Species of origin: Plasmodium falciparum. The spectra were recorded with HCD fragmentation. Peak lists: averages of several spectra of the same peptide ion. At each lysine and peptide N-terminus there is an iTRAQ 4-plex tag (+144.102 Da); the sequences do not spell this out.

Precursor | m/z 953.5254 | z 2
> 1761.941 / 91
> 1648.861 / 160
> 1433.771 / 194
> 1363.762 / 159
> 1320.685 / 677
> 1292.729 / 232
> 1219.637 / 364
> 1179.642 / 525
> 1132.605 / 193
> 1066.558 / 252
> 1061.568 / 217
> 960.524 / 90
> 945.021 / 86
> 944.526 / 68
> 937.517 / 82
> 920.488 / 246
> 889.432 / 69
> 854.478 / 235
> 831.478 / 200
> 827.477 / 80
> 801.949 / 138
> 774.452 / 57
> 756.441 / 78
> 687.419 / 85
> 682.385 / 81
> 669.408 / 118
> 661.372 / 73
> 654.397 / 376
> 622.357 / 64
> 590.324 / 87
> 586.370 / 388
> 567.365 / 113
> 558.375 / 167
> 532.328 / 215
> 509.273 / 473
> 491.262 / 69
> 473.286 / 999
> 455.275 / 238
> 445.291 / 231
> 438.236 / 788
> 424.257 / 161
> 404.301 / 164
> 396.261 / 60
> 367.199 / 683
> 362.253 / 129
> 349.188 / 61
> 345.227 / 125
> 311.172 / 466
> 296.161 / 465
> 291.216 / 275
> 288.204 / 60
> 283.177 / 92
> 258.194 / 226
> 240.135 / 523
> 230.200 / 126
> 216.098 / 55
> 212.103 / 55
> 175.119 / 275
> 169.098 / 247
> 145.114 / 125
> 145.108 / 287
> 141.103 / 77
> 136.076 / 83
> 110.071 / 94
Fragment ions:
- y1, 175.119
- y2, 288.204
- y4, 532.328
- y5, 661.372
- y7, 831.478
- y8, 960.524
- y9, 1061.568
- y10, 1132.605
- y11, 1219.637
- y12, 1320.685
- y13, 1433.771
- y15, 1648.861
- b1, 258.194
- b2, 345.227
- b3, 473.286
- b4, 586.370
- b5, 687.419
- b6, 774.452
- b3-H2O, 455.275
- b5-H2O, 669.408
- b6-H2O, 756.441
- b7-H2O, 827.477
- a1, 230.200
- a3, 445.291
- a4, 558.375
- parent-H2O^2+, 944.526
- parent-NH3^2+, 945.021
- int(SQ), 216.098
- tag ion, 145.108
Best hit: LSQITSATEAVEMILR, probability 99%
Chemical formula: C79[13C]3H144N21[15N]O27S
Calculated mass: 1905.0363 Da
Matched intensity: 44%
Order not fixed by the main ion series: A10-V11, M13-I14